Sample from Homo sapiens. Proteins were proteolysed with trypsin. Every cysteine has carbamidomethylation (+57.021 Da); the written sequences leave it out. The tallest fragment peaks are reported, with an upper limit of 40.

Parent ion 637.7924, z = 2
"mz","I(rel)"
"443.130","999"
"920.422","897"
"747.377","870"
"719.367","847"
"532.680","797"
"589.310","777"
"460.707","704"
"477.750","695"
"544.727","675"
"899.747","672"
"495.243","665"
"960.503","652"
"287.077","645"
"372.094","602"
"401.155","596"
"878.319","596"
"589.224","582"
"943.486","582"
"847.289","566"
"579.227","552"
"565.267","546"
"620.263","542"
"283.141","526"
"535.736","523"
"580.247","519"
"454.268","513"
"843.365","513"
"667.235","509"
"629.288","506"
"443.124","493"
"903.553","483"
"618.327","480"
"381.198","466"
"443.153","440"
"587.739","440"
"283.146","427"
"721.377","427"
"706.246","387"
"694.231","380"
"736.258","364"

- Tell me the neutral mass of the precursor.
  Applying (m/z − 1.00728) × 2 yields 1273.570 Da.

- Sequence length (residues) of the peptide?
  Residues: 11.

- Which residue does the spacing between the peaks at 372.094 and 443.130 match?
  Difference 71.036, in line with alanine (A) (residue mass 71.037).

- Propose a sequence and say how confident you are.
  AY(+79.97)GALTENVTR
P(correct): 99%

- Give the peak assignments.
  m/z 287.077: a2
m/z 372.094: b3
m/z 443.130: b4
m/z 618.327: y5
m/z 629.288: prec-NH3++
m/z 719.367: y6
m/z 943.486: y9-NH3
m/z 960.503: y9

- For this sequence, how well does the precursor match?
  The m/z should be 637.7925 in theory, so the error is -0.1 ppm.

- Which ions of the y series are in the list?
  y5, y6 and y9.

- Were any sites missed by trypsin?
  No site was missed.